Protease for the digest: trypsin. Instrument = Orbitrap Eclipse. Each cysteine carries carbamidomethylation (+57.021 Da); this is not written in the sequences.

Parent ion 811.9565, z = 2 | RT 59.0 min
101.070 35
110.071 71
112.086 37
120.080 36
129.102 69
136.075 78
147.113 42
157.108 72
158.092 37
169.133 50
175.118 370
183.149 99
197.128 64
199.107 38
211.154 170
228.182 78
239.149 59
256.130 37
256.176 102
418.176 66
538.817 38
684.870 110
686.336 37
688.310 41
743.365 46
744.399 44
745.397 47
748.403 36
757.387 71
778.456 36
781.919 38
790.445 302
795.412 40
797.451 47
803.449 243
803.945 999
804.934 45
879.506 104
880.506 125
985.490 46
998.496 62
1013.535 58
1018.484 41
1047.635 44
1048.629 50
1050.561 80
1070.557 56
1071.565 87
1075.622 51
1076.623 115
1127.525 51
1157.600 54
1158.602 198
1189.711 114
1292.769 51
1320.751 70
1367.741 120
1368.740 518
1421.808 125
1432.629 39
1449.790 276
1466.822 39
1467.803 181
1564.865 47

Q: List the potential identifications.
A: RVPISGPATPVLMER [99%]

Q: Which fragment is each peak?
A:
112.09 → imm R-NH3
157.11 → y1-H2O
158.09 → y1-NH3
175.12 → y1
228.18 → a2
239.15 → b2-NH3
256.18 → b2
418.18 → y3-NH3
744.40 → y6
778.46 → b8
803.45 → p-NH3²⁺
879.51 → b9
1013.54 → y9
1047.64 → a11
1048.63 → a11 iso1
1070.56 → y10
1075.62 → b11
1157.60 → y11
1367.74 → y13
1449.79 → y14-NH3
1466.82 → y14